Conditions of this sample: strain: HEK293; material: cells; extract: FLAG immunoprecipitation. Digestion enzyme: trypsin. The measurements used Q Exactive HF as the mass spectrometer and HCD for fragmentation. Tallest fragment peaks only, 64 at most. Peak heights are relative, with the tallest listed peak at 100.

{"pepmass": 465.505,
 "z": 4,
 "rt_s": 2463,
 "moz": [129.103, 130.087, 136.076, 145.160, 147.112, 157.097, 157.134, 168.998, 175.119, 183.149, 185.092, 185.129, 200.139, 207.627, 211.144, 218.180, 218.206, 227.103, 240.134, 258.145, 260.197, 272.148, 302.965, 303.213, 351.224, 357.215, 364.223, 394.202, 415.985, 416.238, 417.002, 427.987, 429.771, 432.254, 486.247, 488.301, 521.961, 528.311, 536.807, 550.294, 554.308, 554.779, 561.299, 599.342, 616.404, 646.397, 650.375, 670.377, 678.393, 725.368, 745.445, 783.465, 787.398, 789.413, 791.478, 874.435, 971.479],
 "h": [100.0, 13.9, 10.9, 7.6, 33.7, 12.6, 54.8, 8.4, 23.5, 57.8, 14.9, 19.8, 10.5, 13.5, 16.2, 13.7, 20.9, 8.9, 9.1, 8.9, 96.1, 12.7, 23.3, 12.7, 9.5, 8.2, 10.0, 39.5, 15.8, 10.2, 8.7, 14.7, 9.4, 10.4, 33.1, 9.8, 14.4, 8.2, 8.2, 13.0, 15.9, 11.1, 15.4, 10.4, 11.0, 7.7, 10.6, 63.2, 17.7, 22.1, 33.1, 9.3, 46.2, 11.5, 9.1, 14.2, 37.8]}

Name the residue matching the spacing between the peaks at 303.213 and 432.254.
Gap 129.041: glutamate (E), residue mass 129.043.

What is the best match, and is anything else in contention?
PLAKDLLHPSPEEEKR
Certainty: near certain

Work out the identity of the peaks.
175.119 -> y1, 303.213 -> y2, 432.254 -> y3, 561.299 -> y4, 787.398 -> y6, 394.202 -> y6²⁺, 874.435 -> y7, 971.479 -> y8, 486.247 -> y8²⁺, 554.779 -> y9²⁺, 725.368 -> y12²⁺, 789.413 -> y13²⁺, 550.294 -> y14³⁺, 211.144 -> b2, 536.807 -> b10²⁺, 207.627 -> y3-H2O²⁺, 272.148 -> y4-H2O²⁺, 183.149 -> a2, 357.215 -> internal KDL
Apparently also in the isolation window: ALEKIDLK (2+), giving 147.112 -> y1, 185.129 -> b2, 260.197 -> y2, 616.404 -> y5, 670.377 -> b6, 745.445 -> y6, 783.465 -> b7